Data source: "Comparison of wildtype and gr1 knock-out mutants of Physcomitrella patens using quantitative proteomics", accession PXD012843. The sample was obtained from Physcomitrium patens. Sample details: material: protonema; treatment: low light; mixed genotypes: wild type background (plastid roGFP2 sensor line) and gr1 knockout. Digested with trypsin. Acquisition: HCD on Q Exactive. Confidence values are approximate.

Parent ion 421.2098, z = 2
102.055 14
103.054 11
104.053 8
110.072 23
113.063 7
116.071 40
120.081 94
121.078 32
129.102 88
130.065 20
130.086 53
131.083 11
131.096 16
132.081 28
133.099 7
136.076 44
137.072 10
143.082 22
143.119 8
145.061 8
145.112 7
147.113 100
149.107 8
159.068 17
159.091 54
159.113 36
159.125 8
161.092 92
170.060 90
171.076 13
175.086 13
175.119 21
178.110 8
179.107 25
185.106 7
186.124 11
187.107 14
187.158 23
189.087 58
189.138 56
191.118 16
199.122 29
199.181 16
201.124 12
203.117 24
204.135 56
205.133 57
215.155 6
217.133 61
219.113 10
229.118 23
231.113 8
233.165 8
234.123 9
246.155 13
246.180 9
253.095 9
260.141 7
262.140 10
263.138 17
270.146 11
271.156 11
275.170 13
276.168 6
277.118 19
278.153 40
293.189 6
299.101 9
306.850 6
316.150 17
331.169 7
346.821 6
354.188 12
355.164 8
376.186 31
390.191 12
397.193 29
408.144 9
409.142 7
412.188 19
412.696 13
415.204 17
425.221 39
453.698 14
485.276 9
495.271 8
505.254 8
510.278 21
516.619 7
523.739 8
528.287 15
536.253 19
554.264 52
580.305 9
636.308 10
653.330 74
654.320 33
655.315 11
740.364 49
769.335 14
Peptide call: TSVEFMK (99%)
Mods: none; Mass error: -0.1 ppm; Cleavages seen: 6 of 6; Order not shown by the fragments: none
Fragment matches:
- imm(E), 102.06
- imm(M), 104.05
- imm(F), 120.08
- y1-18, 129.10
- y1-17, 130.09
- y1, 147.11
- a2, 161.09
- b2-18, 171.08
- b2, 189.09
- y2-18, 260.14
- b3-18, 270.15
- y2, 278.15
- int SVE, 316.15
- int VEF, 376.19
- precursor-17^2+, 412.70
- y3, 425.22
- y4-18, 536.25
- y4, 554.26
- y5-17, 636.31
- y5, 653.33
- y6, 740.36